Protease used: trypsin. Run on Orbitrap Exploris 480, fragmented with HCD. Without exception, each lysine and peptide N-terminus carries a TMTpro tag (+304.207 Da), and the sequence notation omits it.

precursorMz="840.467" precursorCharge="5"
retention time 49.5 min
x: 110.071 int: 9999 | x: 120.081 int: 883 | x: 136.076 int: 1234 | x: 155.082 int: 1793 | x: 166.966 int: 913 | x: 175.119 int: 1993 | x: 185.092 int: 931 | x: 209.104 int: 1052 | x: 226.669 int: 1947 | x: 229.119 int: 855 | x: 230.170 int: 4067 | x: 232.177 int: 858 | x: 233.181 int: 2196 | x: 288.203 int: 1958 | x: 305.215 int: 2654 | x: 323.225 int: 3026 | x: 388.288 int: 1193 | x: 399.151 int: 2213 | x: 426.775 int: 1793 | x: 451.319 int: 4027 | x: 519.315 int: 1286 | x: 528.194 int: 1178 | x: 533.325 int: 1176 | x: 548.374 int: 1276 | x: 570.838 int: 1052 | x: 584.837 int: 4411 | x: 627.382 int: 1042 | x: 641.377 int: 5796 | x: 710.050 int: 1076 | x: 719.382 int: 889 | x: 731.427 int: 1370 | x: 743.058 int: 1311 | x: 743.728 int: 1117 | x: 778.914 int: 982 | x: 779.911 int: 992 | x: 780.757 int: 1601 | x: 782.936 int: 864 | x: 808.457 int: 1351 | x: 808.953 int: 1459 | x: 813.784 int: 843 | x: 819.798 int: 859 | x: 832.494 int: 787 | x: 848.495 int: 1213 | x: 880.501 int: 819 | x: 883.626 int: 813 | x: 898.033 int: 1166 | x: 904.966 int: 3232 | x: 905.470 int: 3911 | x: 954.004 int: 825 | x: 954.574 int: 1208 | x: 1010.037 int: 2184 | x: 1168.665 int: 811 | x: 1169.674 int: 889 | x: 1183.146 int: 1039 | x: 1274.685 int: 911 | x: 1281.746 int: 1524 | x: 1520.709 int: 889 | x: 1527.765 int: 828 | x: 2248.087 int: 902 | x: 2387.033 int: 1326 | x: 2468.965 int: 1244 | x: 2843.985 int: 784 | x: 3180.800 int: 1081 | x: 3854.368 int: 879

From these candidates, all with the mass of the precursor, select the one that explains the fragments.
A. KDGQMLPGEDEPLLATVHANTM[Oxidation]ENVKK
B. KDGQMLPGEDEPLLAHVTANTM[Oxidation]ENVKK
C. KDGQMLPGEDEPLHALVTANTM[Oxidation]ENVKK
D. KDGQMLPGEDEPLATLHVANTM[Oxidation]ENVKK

C, KDGQMLPGEDEPLHALVTANTM[Oxidation]ENVKK.

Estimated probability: 0.99
Matched peaks: 110.07 [Imm-H]; 641.38 [b6++]; 584.84 [b5++]; 451.32 [y1]; 905.47 [b11++ iso1]; 904.97 [b11++]; 305.22 [intact tag]; 399.15 [internal PGED]; 1010.04 [b13++]; 426.78 [b2++]; 780.76 [b16+++]; 1281.75 [b6]; 743.06 [b15+++]; 519.32 [b4++]; 848.50 [y10-CH4SO++]; 528.19 [internal PGEDE]; 719.38 [b14+++]; 1169.67 [b5 iso1]; 782.94 [b9++]; 813.78 [b17+++]; 880.50 [y10++]; 883.63 [y2]; 1168.67 [b5]